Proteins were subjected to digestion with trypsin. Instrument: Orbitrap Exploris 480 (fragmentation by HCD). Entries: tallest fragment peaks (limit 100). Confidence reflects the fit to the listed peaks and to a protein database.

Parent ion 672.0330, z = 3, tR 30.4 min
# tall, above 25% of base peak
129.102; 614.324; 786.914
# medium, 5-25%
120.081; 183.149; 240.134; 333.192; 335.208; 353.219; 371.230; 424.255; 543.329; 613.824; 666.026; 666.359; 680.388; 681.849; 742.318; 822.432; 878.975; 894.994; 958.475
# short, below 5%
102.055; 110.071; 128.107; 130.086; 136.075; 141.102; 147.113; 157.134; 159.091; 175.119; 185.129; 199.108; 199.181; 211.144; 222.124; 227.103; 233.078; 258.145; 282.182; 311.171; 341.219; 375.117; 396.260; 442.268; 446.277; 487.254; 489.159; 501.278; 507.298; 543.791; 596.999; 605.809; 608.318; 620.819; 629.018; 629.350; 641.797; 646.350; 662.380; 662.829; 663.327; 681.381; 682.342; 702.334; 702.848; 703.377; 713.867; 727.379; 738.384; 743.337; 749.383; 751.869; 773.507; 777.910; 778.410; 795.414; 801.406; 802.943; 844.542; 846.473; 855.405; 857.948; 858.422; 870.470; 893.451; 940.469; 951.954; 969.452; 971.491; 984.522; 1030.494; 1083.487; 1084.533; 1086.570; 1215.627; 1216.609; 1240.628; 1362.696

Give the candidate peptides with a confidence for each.
EKLAPIFEKYDHPLWK - 99%

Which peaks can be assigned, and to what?
y1 147.113; y2 333.192; y3 446.277; y4 543.329; y5 680.388; y6 795.414; y7 958.475; y8 1086.570; y8(2+) 543.791; y9 1215.627; y9(2+) 608.318; y10 1362.696; y10(2+) 681.849; y11(2+) 738.384; y12(2+) 786.914; y13(2+) 822.432; y14(2+) 878.975; y15(3+) 629.018; b2 258.145; b3 371.230; b4 442.268; y1-H2O 129.102; y1-NH3 130.086; y7-H2O 940.469; y12-H2O(2+) 777.910; y14-NH3(2+) 870.470; b2-H2O 240.134; b3-H2O 353.219; b4-H2O 424.255; b12-H2O(2+) 727.379; a1 102.055; parent-H2O(3+) 666.026; parent-NH3(3+) 666.359; int LAP 282.182; int PIFE 487.254; int PIFEKY 778.410; imm(H) 110.071; imm(F) 120.081; imm(Y) 136.075; imm(W) 159.091; y15(3+) 13C 629.350